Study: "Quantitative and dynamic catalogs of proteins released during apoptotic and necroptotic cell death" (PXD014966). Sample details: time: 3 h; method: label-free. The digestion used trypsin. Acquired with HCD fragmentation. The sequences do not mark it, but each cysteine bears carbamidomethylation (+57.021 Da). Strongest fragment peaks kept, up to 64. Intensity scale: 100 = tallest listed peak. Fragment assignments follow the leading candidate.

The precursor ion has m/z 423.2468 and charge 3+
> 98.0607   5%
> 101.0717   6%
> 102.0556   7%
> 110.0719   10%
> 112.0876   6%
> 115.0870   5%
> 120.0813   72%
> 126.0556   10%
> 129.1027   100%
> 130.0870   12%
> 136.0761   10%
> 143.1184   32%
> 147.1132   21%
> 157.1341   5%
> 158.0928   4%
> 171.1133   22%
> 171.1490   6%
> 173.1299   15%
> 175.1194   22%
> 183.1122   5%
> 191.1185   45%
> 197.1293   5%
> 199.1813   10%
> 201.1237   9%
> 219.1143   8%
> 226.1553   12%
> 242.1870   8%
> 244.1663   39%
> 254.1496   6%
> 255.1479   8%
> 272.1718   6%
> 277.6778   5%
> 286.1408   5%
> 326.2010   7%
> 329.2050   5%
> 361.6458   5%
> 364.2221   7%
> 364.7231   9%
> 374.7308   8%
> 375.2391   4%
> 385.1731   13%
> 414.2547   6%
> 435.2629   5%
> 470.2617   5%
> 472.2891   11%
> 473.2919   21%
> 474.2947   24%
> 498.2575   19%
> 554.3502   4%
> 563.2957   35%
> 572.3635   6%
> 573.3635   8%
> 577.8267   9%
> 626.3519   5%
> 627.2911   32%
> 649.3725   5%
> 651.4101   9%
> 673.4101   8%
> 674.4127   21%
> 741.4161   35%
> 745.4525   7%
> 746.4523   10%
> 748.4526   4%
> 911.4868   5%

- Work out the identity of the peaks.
  147.1132 (y1), 244.1663 (y2), 741.4161 (y7), 435.2629 (y8(2+)), 577.8267 (y11(2+)), 171.1133 (b2), 286.1408 (b3), 911.4868 (b9), 129.1027 (y1-H2O), 130.0870 (y1-NH3), 226.1553 (y2-H2O), 626.3519 (y6-H2O), 143.1184 (a2), 385.1731 (internal PTGE), 498.2575 (internal PTGEI), 102.0556 (immonium E)

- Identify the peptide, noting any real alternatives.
  IGDLKPTGEIPK
How sure: 0.99